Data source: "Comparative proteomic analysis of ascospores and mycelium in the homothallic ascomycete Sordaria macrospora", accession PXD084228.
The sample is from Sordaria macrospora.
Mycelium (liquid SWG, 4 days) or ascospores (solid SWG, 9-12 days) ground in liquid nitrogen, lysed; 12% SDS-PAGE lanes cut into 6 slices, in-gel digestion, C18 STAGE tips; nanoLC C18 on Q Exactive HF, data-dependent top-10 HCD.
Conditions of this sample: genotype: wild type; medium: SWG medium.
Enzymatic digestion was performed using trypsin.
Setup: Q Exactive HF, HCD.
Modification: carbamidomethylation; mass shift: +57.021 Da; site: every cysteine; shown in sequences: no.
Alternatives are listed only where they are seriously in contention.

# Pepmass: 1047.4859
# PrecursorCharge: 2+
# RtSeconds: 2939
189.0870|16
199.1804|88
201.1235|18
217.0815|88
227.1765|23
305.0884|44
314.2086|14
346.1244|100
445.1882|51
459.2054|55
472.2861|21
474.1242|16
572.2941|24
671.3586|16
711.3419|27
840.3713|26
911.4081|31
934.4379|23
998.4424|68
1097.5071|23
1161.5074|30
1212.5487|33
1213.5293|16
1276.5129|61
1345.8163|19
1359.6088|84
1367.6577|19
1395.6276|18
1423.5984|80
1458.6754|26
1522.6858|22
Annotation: y6 at 711.3419, y7 +E at 840.3713, y8 +A at 911.4081, y9 +S at 998.4424, y10 +Y at 1161.5074, y11 +D at 1276.5129, y12 +F at 1423.5984, y13 +V at 1522.6858, b2 +LL at 227.1765, b3 +S at 314.2086, b5 +EE at 572.2941, b6 +V at 671.3586, y10-CH4SO at 1097.5071, y12-CH4SO at 1359.6088, y13-CH4SO at 1458.6754, a2 at 199.1804, TS internal at 189.0870, LS internal at 201.1235, SE internal at 217.0815, SEE internal at 346.1244, SEEV internal at 445.1882, LSEE internal at 459.2054
Proposed peptide: LLSEEVFDYSAEQM[+15.9949]TSTK
Conf.: 99%
Modifications: oxidation on M14; Formula: C90H140N20O35S; Calculated monoisotopic mass: 2092.9511 Da; Matched intensity: 82%; Bonds covered: 10 of 17; Precursor neutral mass: 2092.957 Da; Residues the ladder does not order: Q13-K18